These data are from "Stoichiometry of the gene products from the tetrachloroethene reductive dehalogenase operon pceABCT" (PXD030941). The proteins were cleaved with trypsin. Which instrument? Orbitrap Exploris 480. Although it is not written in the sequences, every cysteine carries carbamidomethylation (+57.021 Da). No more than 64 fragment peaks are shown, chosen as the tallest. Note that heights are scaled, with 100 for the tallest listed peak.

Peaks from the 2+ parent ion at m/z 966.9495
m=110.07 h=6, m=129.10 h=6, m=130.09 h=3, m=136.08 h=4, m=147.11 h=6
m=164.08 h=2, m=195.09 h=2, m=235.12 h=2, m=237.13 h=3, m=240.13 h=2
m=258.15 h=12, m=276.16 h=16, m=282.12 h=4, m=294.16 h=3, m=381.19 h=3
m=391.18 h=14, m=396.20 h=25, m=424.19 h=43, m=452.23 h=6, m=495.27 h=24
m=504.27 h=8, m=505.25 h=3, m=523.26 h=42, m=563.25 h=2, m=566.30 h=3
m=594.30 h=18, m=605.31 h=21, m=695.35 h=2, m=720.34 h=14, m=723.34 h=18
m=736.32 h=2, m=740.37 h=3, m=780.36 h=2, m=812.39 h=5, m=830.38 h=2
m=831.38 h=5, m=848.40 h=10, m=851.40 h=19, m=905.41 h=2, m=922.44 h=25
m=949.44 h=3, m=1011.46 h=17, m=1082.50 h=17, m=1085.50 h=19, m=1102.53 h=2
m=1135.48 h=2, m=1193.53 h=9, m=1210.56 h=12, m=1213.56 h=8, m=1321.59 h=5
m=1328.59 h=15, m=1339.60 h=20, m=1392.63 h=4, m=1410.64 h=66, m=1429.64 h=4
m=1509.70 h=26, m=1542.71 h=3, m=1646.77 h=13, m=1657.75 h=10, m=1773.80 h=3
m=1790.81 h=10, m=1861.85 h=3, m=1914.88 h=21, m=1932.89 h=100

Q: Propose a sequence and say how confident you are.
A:
1) AASGHVAEQAYQDTLDEK 99%

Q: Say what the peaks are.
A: imm. H = 110.07, y1-H2O = 129.10, y1-NH3 = 130.09, imm. Y = 136.08, y1 = 147.11, int(GH) = 195.09, int(HV) = 237.13, y2-H2O = 258.15, y2 = 276.16, int(SGH) = 282.12, int(GHV) = 294.16, int(SGHV) = 381.19, y3 = 391.18, a5 = 396.20, b5 = 424.19, a6 = 495.27, y4 = 504.27, b6-H2O = 505.25, b6 = 523.26, a7 = 566.30, b7 = 594.30, y5 = 605.31, a8 = 695.35, y6 = 720.34, b8 = 723.34, y7-H2O = 830.38, y7-NH3 = 831.38, y7 = 848.40, b9 = 851.40, b10-NH3 = 905.41, b10 = 922.44, y8 = 1011.46, y9 = 1082.50, b11 = 1085.50, y10-NH3 = 1193.53, y10 = 1210.56, b12 = 1213.56, y11-H2O = 1321.59, b13 = 1328.59, y11 = 1339.60, y12-H2O = 1392.63, y12 = 1410.64, b14 = 1429.64, y13 = 1509.70, b15 = 1542.71, y14 = 1646.77, b16 = 1657.75, y16-NH3 = 1773.80, y16 = 1790.81, y17 = 1861.85, precursor = 1932.89

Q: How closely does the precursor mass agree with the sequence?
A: The theoretical m/z is 966.9503, which gives an error of -0.9 ppm.